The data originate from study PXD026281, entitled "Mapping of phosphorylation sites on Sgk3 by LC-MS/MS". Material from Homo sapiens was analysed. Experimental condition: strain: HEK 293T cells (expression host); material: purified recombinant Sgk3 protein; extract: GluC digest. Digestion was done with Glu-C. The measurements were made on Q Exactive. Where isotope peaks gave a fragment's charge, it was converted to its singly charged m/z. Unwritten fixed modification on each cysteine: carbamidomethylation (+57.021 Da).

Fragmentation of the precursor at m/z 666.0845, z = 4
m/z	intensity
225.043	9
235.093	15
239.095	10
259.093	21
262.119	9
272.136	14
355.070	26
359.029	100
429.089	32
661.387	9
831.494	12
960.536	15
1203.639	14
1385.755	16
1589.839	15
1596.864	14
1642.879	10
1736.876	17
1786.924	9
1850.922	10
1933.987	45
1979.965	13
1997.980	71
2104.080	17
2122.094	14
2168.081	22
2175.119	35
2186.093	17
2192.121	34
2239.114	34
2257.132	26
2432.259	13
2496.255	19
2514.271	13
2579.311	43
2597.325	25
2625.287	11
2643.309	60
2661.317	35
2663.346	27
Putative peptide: RDRRIYANM(ox)FKKFAEQDAKEE (weak)
Precursor neutral mass: 2660.309 Da
Fragment assignments: 259.093 = y2-H2O, 272.136 = b2, 2122.094 = b17-CH4SO, 2168.081 = b17-H2O, 2186.093 = b17, 2239.114 = b18-H2O, 2257.132 = b18, 2496.255 = b20-H2O, 2514.271 = b20, 2661.317 = prec